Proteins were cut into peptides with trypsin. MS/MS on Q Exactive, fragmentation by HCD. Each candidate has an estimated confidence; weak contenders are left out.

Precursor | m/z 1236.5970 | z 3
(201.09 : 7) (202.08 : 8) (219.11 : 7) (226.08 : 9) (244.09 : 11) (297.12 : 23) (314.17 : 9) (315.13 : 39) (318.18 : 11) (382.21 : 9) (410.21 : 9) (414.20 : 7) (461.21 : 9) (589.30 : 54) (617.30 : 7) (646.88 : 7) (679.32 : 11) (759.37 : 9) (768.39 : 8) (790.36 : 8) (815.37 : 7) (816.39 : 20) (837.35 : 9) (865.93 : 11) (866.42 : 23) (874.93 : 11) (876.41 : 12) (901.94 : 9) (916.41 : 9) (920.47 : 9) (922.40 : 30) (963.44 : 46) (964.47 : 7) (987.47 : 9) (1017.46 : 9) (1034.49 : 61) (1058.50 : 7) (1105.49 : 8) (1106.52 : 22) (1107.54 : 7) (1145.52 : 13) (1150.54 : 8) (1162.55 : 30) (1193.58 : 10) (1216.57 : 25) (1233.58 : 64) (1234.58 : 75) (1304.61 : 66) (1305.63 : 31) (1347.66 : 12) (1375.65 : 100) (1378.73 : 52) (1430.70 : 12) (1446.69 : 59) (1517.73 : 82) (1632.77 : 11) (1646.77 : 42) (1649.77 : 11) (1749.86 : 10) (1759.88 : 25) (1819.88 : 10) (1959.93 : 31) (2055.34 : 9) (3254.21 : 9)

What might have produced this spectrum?
ENAIQNDHIAQLTSNVAELEAAAAAQASATDRN(deam)GNK
Match confidence: highly likely, 95%

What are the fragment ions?
318.18 = y3 +GNK, 589.30 = y5 +RN(deam), 876.41 = y8 +ATD, 963.44 = y9 +S, 1034.49 = y10 +A, 1162.55 = y11 +Q, 1233.58 = y12 +A, 617.30 = y12(2+), 1304.61 = y13 +A, 1375.65 = y14 +A, 1446.69 = y15 +A, 1517.73 = y16 +A, 759.37 = y16(2+), 1646.77 = y17 +E, 1759.88 = y18 +L, 1959.93 = y20 +AE, 244.09 = b2 +EN, 315.13 = b3 +A, 922.40 = b8, 1106.52 = b10 +IA, 1234.58 = b11 +Q, 1347.66 = b12 +L, 768.39 = b14(2+) +TS, 1649.77 = b15 +N, 874.93 = b16(2+) +V, 1819.88 = b17 +A, 1145.52 = y11-17, 679.32 = y14-18(2+), 815.37 = y17-17(2+), 226.08 = b2-18, 297.12 = b3-18, 410.21 = b4-18, 1017.46 = b9-18, 1216.57 = b11-18, 1430.70 = b13-18, 1632.77 = b15-17, 816.39 = b15-18(2+), 865.93 = b16-18(2+), 866.42 = b16-17(2+), 901.94 = b17-17(2+), 1193.58 = b23-18(2+), 201.09 = int. AE, 202.08 = int. SN, 314.17 = int. AEL, 414.20 = int. NVAE

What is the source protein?
Uncharacterized protein (LMXM_14_1220, E9APW9), residues 44 to 79.

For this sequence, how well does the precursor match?
m/z (calc) = 1236.6000; error = -2.5 ppm.